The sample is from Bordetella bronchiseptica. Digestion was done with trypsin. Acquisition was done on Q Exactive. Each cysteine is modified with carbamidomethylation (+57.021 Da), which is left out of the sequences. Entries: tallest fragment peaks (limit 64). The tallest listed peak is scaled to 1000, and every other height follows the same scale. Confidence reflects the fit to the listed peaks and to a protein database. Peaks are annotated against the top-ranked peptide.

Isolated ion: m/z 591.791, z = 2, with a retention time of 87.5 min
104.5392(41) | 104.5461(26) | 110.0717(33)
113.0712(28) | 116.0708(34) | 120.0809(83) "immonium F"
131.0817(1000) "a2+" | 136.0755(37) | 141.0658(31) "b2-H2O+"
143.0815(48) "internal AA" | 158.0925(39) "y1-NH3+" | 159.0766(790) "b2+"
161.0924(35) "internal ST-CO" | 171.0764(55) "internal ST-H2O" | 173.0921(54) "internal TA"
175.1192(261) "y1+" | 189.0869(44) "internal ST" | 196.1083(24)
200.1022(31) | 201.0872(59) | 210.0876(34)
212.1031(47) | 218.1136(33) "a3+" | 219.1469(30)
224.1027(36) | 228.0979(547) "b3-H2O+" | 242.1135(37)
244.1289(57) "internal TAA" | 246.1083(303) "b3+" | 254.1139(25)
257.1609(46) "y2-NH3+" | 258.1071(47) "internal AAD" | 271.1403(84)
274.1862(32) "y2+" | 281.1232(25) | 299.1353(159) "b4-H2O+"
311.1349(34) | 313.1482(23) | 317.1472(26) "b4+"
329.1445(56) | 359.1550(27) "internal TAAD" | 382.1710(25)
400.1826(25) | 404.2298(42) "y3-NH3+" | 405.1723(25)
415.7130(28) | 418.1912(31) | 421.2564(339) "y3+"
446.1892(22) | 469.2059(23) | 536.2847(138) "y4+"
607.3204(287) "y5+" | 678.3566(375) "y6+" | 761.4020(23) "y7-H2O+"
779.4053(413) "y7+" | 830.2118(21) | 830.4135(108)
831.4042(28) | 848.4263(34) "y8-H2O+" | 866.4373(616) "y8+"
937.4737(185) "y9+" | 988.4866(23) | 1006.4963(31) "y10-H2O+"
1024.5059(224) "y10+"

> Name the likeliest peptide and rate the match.
- SASASTAADFVR (99%)

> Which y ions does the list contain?
y1, y2, y3, y4, y5, y6, y7, y8, y9 and y10.